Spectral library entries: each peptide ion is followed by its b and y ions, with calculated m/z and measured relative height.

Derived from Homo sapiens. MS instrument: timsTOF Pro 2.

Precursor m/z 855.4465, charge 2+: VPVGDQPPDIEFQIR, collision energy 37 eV
> (353.218; 33) b4
> (416.262; 47) y3
> (468.245; 70) b5
> (563.330; 35) y4
> (596.304; 100) b6
> (692.373; 88) y5
> (693.357; 9) b7
> (790.409; 31) b8
> (805.457; 81) y6
> (905.436; 33) b9
> (920.484; 45) y7
> (1017.536; 44) y8
> (1018.520; 29) b10
> (1114.589; 87) y9
> (1147.563; 28) b11
> (1242.648; 17) y10
> (1414.696; 61) y12
> (1535.774; 40) b14

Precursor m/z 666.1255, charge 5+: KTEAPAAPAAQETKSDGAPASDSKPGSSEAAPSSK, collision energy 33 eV
> (230.150; 35) b2
> (245.137; 33) y5²⁺
> (418.230; 35) y4
> (419.227; 30) b9²⁺
> (430.230; 41) b4
> (432.209; 29) y9²⁺
> (489.267; 23) y5
> (509.246; 26) y11²⁺
> (527.282; 10) b5
> (560.304; 35) y6
> (573.293; 39) y12²⁺
> (583.296; 36) b12²⁺
> (598.320; 30) b6
> (616.810; 43) y13²⁺
> (669.357; 61) b7
> (674.323; 31) y14²⁺
> (689.346; 20) y7
> (717.839; 87) y15²⁺
> (741.383; 5) b15²⁺
> (753.358; 16) y16²⁺
> (776.378; 51) y8
> (801.884; 25) y17²⁺
> (827.408; 40) b17²⁺
> (837.446; 41) b9
> (862.926; 100) b18²⁺
> (863.411; 23) y9
> (908.484; 11) b10
> (911.453; 37) b19²⁺
> (920.432; 11) y10
> (923.427; 20) y20²⁺
> (946.971; 14) b20²⁺
> (966.943; 26) y21²⁺
> (1017.485; 26) y11
> (1036.542; 5) b11
> (1091.517; 6) b23²⁺
> (1165.585; 27) b12
> (1210.065; 32) y25²⁺
> (1266.632; 6) b13

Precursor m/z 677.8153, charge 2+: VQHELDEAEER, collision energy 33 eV
> (228.134; 38) b2
> (304.162; 86) y2
> (365.193; 78) b3
> (494.236; 79) b4
> (607.320; 62) b5
> (633.284; 51) y5
> (722.347; 69) b6
> (748.311; 85) y6
> (851.389; 53) b7
> (861.395; 100) y7
> (990.437; 65) y8
> (1051.469; 58) b9
> (1127.496; 69) y9

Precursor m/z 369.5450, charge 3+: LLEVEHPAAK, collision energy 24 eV
> (218.150; 31) y2
> (227.175; 19) b2
> (262.153; 23) y5²⁺
> (289.187; 32) y3
> (326.674; 24) y6²⁺
> (376.208; 43) y7²⁺
> (386.240; 99) y4
> (440.730; 24) y8²⁺
> (497.272; 40) y9²⁺
> (523.299; 35) y5
> (652.341; 58) y6
> (751.410; 100) y7
> (880.452; 43) y8

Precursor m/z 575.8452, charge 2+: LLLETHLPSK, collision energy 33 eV
> (227.175; 5) b2
> (234.145; 12) y2
> (331.198; 30) y3
> (340.259; 5) b3
> (444.282; 10) y4
> (469.302; 7) b4
> (570.350; 6) b5
> (581.341; 16) y5
> (682.388; 32) y6
> (707.409; 14) b6
> (811.431; 37) y7
> (820.493; 22) b7
> (917.545; 11) b8
> (924.515; 100) y8
> (1004.578; 7) b9
> (1037.599; 8) y9

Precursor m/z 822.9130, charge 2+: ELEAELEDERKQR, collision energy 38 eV
> (372.177; 67) b3
> (572.256; 100) b5
> (587.374; 63) y4
> (716.416; 87) y5
> (814.383; 69) b7
> (929.410; 91) b8

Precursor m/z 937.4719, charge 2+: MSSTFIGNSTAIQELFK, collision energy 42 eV
> (219.080; 18) b2
> (294.181; 12) y2
> (306.112; 12) b3
> (407.159; 25) b4
> (407.265; 4) y3
> (536.308; 42) y4
> (554.228; 44) b5
> (664.366; 45) y5
> (667.312; 64) b6
> (724.333; 12) b7
> (777.451; 35) y6
> (838.376; 23) b8
> (848.488; 42) y7
> (925.408; 33) b9
> (949.535; 40) y8
> (1026.456; 14) b10
> (1036.567; 35) y9
> (1097.493; 16) b11
> (1150.610; 28) y10
> (1207.632; 100) y11
> (1210.577; 10) b12
> (1320.716; 22) y12
> (1338.636; 9) b13
> (1467.678; 6) b14
> (1467.784; 11) y13
> (1580.762; 7) b15

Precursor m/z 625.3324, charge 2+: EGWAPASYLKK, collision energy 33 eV
> (373.151; 27) b3
> (388.292; 8) y3
> (444.188; 20) b4
> (541.241; 5) b5
> (551.355; 3) y4
> (612.278; 6) b6
> (638.387; 6) y5
> (709.424; 8) y6
> (806.477; 100) y7
> (862.373; 4) b8
> (877.514; 26) y8
> (975.457; 3) b9
> (1063.594; 6) y9
> (1103.552; 3) b10
> (1120.615; 6) y10

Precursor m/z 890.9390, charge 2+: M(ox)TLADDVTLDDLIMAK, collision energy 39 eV
> (218.150; 39) y2
> (249.090; 22) b2
> (349.190; 61) y3
> (362.174; 76) b3
> (433.212; 30) b4
> (462.274; 36) y4
> (548.238; 35) b5
> (575.359; 32) y5
> (663.265; 36) b6
> (690.385; 23) y6
> (762.334; 38) b7
> (805.412; 44) y7
> (863.382; 36) b8
> (918.496; 80) y8
> (976.466; 44) b9
> (1019.544; 92) y9
> (1091.493; 13) b10
> (1118.613; 16) y10
> (1206.519; 15) b11
> (1233.640; 100) y11
> (1319.604; 21) b12
> (1348.667; 23) y12
> (1419.704; 39) y13
> (1633.835; 29) y15